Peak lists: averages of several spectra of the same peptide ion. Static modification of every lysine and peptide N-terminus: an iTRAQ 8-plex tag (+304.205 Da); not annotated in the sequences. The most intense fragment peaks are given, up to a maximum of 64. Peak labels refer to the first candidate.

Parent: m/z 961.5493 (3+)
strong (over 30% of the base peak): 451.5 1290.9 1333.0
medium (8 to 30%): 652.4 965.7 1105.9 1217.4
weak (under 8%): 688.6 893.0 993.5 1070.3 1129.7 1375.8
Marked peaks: y1 at 451.5, b10 2+ at 652.4, b16 2+ at 965.7
Peptide matches:
#1 AQSIATVEQAAALIEELLFEK | low

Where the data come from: Organism(s): Arabidopsis thaliana. Peptide fragmentation: CID. Low-resolution MS/MS; allow 0.5 m/z on fragment masses.